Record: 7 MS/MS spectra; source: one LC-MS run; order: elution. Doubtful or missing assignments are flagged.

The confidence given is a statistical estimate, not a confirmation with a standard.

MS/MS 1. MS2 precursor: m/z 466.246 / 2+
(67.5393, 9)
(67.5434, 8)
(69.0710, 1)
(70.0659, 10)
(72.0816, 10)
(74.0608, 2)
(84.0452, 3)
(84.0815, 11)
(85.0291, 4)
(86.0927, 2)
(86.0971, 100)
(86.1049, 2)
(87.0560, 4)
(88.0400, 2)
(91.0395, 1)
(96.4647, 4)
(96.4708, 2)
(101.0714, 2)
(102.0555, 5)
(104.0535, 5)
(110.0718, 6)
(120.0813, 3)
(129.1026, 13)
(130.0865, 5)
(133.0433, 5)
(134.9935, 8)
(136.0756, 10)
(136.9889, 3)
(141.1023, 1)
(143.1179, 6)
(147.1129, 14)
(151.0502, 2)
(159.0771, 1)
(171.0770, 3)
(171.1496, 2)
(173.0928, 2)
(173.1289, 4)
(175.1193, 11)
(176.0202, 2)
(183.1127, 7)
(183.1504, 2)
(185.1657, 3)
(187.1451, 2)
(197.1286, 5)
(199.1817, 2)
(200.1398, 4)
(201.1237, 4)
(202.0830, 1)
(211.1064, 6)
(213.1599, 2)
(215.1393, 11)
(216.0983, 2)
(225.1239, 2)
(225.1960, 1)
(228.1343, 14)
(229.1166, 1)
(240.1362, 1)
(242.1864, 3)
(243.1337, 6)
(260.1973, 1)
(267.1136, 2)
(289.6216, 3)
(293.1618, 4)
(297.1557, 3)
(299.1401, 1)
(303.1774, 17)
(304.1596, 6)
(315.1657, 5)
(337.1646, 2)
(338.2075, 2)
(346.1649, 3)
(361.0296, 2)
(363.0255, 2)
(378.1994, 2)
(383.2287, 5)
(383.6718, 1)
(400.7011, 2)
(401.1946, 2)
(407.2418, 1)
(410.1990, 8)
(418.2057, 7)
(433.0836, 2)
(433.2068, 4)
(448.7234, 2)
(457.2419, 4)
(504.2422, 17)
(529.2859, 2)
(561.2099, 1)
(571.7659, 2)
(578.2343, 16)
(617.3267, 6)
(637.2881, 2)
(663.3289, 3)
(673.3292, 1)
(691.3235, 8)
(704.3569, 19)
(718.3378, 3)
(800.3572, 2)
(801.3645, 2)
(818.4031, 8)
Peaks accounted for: 175.1193: y1 +R, 304.1596: y2 +E, 433.2068: y3 +E, 504.2422: y4 +A, 617.3267: y5 +L, 704.3569: y6 +S, 818.4031: y7 +N, 228.1343: b2 +LN, 315.1657: b3 +S, 400.7011: y7-H2O++, 401.1946: y7-NH3++, 211.1064: b2-NH3, 297.1557: b3-H2O, 200.1398: a2, 457.2419: precursor-H2O++, 84.0452: immonium E-H2O, 86.0971: immonium L/I, 87.0560: immonium N, 102.0555: immonium E
Potential peptides:
1) LNSLAEER [98%]

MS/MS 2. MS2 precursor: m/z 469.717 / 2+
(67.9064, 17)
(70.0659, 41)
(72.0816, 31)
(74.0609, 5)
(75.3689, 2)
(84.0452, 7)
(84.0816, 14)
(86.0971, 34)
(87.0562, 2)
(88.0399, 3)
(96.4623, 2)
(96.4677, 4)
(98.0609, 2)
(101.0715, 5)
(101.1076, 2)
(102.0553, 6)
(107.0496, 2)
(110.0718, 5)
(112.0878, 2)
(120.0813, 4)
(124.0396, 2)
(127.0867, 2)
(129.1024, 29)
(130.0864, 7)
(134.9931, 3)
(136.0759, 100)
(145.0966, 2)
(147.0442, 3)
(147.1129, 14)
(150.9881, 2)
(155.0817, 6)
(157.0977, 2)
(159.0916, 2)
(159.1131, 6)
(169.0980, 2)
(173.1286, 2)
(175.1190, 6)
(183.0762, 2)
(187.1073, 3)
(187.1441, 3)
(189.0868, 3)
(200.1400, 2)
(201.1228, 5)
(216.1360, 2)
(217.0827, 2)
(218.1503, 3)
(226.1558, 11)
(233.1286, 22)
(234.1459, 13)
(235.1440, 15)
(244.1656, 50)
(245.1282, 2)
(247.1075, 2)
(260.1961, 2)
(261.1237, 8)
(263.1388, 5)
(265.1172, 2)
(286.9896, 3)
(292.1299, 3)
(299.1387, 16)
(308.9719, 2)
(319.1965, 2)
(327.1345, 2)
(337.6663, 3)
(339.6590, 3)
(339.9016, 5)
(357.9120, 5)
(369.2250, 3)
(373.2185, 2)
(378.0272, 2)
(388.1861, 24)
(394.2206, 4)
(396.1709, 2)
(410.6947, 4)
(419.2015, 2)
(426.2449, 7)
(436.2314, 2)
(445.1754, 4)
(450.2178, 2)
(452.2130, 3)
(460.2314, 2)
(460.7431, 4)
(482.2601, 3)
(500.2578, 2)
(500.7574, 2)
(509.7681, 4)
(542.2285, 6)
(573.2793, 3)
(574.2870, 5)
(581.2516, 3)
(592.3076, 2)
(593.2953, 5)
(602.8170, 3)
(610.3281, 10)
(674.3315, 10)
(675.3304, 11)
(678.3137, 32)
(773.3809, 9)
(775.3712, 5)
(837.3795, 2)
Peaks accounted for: 147.1129: y1 +K, 234.1459: y2 +S, 450.2178: y4 +TD, 581.2516: y5 +M, 678.3137: y6 +P, 339.6590: y6++, 775.3712: y7 +P, 388.1861: y7++, 261.1237: b2 +YP, 129.1024: y1-H2O, 130.0864: y1-NH3, 216.1360: y2-H2O, 233.1286: a2, 445.1754: internal-PMTD, 542.2285: internal-PPMTD, 70.0659: immonium P, 74.0609: immonium T, 84.0816: immonium K-NH3, 88.0399: immonium D, 101.1076: immonium K, 136.0759: immonium Y
Potential peptides:
1) YPPMTDSK [80%]

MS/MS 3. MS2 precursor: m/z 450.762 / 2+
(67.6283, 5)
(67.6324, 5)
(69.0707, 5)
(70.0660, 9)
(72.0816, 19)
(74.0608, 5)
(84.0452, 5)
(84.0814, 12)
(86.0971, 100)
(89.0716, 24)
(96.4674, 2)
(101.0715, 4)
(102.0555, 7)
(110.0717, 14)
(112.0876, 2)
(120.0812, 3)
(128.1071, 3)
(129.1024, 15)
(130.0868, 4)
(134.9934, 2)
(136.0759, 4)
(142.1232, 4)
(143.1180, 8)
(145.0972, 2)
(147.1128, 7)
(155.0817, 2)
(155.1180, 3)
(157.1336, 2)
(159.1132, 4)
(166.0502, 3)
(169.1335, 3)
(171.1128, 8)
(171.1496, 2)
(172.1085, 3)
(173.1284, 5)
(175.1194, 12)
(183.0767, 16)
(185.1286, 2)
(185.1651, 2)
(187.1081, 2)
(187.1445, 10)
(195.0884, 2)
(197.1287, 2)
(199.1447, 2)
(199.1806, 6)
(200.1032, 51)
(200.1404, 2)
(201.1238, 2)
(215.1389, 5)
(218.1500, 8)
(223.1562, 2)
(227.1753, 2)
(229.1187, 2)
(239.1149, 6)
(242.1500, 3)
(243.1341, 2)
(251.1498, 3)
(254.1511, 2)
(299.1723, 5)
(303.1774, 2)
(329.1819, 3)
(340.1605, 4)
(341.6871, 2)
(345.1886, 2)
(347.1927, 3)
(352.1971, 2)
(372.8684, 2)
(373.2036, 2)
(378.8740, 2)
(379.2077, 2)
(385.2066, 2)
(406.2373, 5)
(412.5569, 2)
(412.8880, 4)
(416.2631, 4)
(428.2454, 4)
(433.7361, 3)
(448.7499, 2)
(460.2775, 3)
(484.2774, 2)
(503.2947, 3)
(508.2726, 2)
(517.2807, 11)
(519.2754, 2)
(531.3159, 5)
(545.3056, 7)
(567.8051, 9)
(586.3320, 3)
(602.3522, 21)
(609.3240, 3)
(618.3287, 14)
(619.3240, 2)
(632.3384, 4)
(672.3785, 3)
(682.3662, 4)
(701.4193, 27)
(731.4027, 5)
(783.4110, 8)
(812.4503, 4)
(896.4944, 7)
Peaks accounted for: 147.1128: y1 +K, 218.1500: y2 +A, 347.1927: y3 +E, 460.2775: y4 +L, 531.3159: y5 +A, 602.3522: y6 +A, 701.4193: y7 +V, 200.1032: b2 +AQ, 299.1723: b3 +V, 129.1024: y1-H2O, 130.0868: y1-NH3, 200.1404: y2-H2O, 201.1238: y2-NH3, 329.1819: y3-H2O, 812.4503: y8-NH3, 406.2373: y8-H2O++, 183.0767: b2-NH3, 352.1971: b4-H2O, 172.1085: a2, 143.1180: internal-VA-CO, 157.1336: internal-AL-CO, 171.1128: internal-VA, 185.1286: internal-AL, 215.1389: internal-LE-CO, 242.1500: internal-VAA, 243.1341: internal-LE, 385.2066: internal-AALE, 72.0816: immonium V, 84.0452: immonium E-H2O, 84.0814: immonium K-NH3, 86.0971: immonium L/I, 101.0715: immonium Q, 102.0555: immonium E
Potential peptides:
1) AQVAALEAK [99%]

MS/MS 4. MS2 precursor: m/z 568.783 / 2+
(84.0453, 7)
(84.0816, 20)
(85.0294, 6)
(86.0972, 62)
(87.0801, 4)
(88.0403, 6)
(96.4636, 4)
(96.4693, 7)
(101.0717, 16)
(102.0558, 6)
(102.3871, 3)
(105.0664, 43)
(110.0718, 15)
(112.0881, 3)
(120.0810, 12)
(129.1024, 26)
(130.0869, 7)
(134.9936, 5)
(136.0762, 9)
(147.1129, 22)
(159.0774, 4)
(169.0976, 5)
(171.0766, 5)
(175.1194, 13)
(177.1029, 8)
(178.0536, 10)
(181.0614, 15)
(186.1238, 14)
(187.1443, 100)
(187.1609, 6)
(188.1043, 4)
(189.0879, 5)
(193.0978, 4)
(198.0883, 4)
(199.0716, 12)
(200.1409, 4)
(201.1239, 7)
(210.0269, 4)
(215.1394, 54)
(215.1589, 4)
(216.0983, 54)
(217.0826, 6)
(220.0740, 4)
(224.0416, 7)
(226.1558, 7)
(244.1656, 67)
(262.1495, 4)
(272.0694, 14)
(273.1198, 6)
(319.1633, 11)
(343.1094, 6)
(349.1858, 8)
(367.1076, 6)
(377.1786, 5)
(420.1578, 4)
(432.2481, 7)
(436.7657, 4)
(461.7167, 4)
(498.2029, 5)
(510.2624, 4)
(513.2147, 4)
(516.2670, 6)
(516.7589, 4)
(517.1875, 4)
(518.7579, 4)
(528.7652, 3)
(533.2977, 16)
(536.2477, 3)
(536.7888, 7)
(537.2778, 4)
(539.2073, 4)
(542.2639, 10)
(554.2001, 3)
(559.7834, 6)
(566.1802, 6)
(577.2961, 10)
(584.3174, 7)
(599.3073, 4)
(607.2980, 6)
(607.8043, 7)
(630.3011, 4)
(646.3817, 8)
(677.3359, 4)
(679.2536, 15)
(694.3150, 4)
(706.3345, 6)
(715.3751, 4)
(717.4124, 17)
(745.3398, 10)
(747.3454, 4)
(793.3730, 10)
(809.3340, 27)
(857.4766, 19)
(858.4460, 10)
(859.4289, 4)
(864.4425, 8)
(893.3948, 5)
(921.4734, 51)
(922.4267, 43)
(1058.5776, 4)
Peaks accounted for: 147.1129: y1 +K, 319.1633: y3 +GD, 432.2481: y4 +L, 533.2977: y5 +T, 646.3817: y6 +L, 717.4124: y7 +A, 864.4425: y8 +M(+15.99), 921.4734: y9 +G, 216.0983: b2 +SQ, 273.1198: b3 +G, 420.1578: b4 +M(+15.99), 129.1024: y1-H2O, 130.0869: y1-NH3, 516.2670: y5-NH3, 857.4766: y9-CH4SO, 516.7589: y10-NH3++, 198.0883: b2-H2O, 199.0716: b2-NH3, 188.1043: a2, 536.7888: precursor-CH4SO++, 559.7834: precursor-H2O++, 84.0453: immonium Q-NH3, 84.0816: immonium K-NH3, 86.0972: immonium L/I, 88.0403: immonium D, 101.0717: immonium Q
Potential peptides:
1) SQGM(+15.99)ALTLGDK [95%]

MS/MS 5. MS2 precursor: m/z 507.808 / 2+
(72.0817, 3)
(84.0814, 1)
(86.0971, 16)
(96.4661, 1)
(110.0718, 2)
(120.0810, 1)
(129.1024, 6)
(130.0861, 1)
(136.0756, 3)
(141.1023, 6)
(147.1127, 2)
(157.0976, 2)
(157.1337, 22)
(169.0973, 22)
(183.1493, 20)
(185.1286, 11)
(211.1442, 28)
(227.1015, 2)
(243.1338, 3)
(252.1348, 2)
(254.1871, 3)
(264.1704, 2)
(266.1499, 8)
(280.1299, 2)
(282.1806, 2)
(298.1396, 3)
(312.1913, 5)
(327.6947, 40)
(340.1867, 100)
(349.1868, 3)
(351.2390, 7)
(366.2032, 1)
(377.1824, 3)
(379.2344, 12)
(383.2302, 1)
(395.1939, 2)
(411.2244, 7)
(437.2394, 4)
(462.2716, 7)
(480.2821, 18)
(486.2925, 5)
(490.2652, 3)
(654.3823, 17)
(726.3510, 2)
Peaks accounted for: no ion series assigned
Potential peptides: no peptide assigned

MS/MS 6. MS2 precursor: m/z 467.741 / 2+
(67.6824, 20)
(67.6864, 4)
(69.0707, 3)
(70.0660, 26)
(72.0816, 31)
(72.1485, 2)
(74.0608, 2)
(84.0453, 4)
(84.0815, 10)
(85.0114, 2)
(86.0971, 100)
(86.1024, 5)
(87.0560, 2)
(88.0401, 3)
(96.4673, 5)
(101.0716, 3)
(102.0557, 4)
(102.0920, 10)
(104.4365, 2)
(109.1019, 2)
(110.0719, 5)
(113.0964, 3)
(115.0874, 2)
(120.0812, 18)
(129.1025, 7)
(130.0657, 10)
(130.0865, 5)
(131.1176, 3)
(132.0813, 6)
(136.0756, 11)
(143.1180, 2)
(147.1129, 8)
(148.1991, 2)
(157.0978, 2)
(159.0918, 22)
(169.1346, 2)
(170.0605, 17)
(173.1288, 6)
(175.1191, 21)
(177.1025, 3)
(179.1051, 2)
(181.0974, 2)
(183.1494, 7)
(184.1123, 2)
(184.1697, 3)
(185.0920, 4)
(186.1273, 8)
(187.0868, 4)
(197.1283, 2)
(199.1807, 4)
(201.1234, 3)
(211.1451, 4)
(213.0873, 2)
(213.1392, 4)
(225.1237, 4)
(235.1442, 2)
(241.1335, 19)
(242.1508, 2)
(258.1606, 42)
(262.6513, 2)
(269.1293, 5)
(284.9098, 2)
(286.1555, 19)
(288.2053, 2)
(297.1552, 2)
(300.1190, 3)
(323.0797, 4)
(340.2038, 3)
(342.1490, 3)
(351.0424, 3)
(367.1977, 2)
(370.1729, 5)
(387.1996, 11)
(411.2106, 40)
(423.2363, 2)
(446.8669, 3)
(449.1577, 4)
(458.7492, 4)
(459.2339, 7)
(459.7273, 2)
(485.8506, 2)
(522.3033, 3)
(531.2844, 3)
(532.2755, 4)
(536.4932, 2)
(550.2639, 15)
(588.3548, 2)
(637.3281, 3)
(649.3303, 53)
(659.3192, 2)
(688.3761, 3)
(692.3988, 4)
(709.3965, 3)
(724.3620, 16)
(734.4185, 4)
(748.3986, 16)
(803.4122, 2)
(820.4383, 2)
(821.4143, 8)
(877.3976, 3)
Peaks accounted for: 175.1191: y1 +R, 387.1996: y3 +PD, 550.2639: y4 +Y, 649.3303: y5 +V, 748.3986: y6 +V, 286.1555: b2 +WV, 370.1729: y3-NH3, 258.1606: a2, 459.2339: precursor-NH3++, 70.0660: immonium P, 72.0816: immonium V, 88.0401: immonium D, 136.0756: immonium Y, 159.0918: immonium W
Potential peptides:
1) WVVYPDR [75%]

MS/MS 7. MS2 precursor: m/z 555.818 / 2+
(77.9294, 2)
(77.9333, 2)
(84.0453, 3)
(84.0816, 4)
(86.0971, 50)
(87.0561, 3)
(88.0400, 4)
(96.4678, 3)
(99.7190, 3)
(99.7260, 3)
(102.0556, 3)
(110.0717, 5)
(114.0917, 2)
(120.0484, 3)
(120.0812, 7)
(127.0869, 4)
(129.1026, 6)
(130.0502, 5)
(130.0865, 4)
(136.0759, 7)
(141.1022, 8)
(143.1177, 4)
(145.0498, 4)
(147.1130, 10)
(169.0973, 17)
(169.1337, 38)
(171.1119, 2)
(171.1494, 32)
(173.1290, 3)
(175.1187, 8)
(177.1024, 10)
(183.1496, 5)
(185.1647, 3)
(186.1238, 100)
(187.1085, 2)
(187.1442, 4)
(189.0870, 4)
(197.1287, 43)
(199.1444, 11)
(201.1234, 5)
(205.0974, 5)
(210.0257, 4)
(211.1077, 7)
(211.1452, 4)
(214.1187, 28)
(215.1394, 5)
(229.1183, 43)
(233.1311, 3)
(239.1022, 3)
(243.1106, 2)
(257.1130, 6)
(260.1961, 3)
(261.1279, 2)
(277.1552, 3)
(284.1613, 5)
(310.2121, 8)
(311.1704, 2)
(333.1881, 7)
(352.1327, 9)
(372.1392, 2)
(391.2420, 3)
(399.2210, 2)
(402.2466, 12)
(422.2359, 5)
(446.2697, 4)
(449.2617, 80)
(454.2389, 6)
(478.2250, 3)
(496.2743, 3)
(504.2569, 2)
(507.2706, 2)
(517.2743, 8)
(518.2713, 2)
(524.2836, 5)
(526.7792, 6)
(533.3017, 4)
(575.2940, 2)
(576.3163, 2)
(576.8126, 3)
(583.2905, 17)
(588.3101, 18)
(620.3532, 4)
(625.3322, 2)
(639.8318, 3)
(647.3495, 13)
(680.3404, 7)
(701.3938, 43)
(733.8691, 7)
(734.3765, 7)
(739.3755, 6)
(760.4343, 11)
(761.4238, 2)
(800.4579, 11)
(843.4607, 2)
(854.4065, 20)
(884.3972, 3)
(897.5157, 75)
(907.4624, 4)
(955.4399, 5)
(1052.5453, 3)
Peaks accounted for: 175.1187: y1 +R, 402.2466: y4 +GGI, 517.2743: y5 +D, 588.3101: y6 +A, 701.3938: y7 +L, 800.4579: y8 +V, 897.5157: y9 +P, 449.2617: y9++, 214.1187: b2 +NV, 311.1704: b3 +P, 87.0561: a1, 186.1238: a2, 143.1177: internal-GI-CO, 169.1337: internal-VP-CO, 171.1119: internal-GI, 197.1287: internal-VP, 310.2121: internal-PVL, 399.2210: internal-VLAD, 496.2743: internal-PVLAD, 86.0971: immonium L/I, 88.0400: immonium D
Potential peptides:
1) NVPVLADGGIR [95%]

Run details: Species in the dataset: Caenorhabditis briggsae and Pristionchus pacificus. The study tests whether the nematode GTSF-1 binds the RNA-dependent RNA polymerase RRF-3, rather than PIWI, across nematode species, and maps the binding domain. Immunoprecipitation with mass spectrometry of GTSF-1 from gravid adult lysates of C. briggsae and P. pacificus was compared with rabbit IgG control pull-downs or gtsf-1 deletion animals, with 4 biological replicates. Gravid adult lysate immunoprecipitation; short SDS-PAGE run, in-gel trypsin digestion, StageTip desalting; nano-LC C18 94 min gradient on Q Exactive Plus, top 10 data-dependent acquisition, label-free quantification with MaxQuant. Recorded for this sample: material: whole animals (gravid adults); genotype: wild type; treatment: IgG control (rabbit IgG); time: adult; extract: immunoprecipitation. Peptides were generated by digestion with trypsin. Instrument: Q Exactive Plus, HCD.